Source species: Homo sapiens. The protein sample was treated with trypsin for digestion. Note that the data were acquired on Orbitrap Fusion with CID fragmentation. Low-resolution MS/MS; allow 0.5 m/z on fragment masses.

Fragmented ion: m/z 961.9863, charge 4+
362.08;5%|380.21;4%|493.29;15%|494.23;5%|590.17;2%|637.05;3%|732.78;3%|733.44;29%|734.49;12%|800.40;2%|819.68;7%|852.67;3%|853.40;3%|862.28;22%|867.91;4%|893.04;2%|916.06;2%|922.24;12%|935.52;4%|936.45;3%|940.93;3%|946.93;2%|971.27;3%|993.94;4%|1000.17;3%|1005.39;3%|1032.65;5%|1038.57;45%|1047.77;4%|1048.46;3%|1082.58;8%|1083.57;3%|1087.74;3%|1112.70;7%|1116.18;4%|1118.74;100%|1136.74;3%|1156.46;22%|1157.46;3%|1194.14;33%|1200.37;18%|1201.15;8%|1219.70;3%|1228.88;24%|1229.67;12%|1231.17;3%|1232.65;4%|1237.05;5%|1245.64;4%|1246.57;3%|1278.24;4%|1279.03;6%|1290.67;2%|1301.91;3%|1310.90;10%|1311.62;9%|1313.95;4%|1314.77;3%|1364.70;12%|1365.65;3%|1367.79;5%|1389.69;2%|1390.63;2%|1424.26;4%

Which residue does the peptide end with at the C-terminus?
Lysine (K)

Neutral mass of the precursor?
From (m/z − 1.00728) × 4 we get 3843.916 Da.

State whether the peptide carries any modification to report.
Yes, this peptide carries a TMT 6/10/11-plex tag on K32.

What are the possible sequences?
HELLPSVNDITAVGPAHFYATNDHYFSDPFLK(tmt) [confident, 99%]

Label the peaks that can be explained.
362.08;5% b3-H2O|380.21;4% b3|493.29;15% b4|494.23;5% b4 isotope|590.17;2% n/a|637.05;3% n/a|732.78;3% n/a|733.44;29% y4|734.49;12% y4 isotope|800.40;2% n/a|819.68;7% n/a|852.67;3% n/a|853.40;3% n/a|862.28;22% n/a|867.91;4% n/a|893.04;2% n/a|916.06;2% n/a|922.24;12% b25+++|935.52;4% y6|936.45;3% n/a|940.93;3% n/a|946.93;2% n/a|971.27;3% n/a|993.94;4% n/a|1000.17;3% n/a|1005.39;3% b9|1032.65;5% n/a|1038.57;45% b28+++|1047.77;4% n/a|1048.46;3% n/a|1082.58;8% y7|1083.57;3% y7 isotope|1087.74;3% n/a|1112.70;7% n/a|1116.18;4% y16++|1118.74;100% b10|1136.74;3% n/a|1156.46;22% n/a|1157.46;3% n/a|1194.14;33% n/a|1200.37;18% y18++|1201.15;8% n/a|1219.70;3% n/a|1228.88;24% y19++|1229.67;12% n/a|1231.17;3% n/a|1232.65;4% n/a|1237.05;5% n/a|1245.64;4% y8|1246.57;3% y8 isotope|1278.24;4% y20++|1279.03;6% n/a|1290.67;2% b12|1301.91;3% n/a|1310.90;10% n/a|1311.62;9% n/a|1313.95;4% n/a|1314.77;3% n/a|1364.70;12% n/a|1365.65;3% n/a|1367.79;5% n/a|1389.69;2% b13|1390.63;2% b13 isotope|1424.26;4% n/a

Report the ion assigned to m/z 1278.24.
m/z 1278.24: y20++, the last 20 residues (VGPAHFYATNDHYFSDPFLK), charge 2+.

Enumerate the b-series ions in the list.
b3, b4, b9, b10, b12, b13, b25 and b28.

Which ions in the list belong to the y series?
y4, y6, y7, y8, y16, y18, y19 and y20.